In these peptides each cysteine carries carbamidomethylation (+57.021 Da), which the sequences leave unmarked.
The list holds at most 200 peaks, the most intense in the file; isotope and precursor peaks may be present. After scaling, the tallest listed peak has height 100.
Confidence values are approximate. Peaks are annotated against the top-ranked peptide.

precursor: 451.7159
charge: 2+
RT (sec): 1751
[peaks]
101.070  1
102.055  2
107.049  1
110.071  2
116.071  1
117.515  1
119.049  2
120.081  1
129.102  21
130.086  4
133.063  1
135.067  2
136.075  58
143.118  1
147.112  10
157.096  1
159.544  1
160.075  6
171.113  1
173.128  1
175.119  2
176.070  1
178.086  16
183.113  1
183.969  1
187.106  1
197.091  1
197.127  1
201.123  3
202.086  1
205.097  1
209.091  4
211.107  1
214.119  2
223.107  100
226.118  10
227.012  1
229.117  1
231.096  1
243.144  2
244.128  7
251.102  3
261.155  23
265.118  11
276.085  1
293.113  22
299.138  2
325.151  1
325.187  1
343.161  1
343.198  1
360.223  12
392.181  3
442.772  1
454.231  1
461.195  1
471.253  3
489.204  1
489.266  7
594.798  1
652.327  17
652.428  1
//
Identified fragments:
| m/z | ion |
|---|---|
| 147.112 | y1 |
| 261.155 | y2 |
| 360.223 | y3 |
| 489.266 | y4 |
| 652.327 | y5 |
| 251.102 | b2 |
| 129.102 | y1-H2O |
| 130.086 | y1-NH3 |
| 243.144 | y2-H2O |
| 244.128 | y2-NH3 |
| 343.198 | y3-NH3 |
| 471.253 | y4-H2O |
| 223.107 | a2 |
| 201.123 | int EV-CO |
| 211.107 | int EV-H2O |
| 214.119 | int VN |
| 229.117 | int EV |
| 265.118 | int YE-CO |
| 293.113 | int YE |
| 325.151 | int EVN-H2O |
| 343.161 | int EVN |
| 392.181 | int YEV |
| 102.055 | E immonium |
| 136.075 | Y immonium |
Assignment: SYYEVNK
Match confidence: almost certain
Runners-up: none found
Modified residues: none
Calculated monoisotopic mass: 901.4181 Da
Mass error: -1.0 ppm
Intensity explained: 83%
Bonds covered: 5 of 6
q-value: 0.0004
Neutral mass: 901.417 Da

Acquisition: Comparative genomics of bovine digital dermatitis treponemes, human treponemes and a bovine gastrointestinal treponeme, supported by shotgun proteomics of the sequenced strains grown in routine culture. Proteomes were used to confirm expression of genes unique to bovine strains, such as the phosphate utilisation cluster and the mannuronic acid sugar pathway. The sample: material: cell pellet. Proteolysis: trypsin. These spectra were measured on Q Exactive.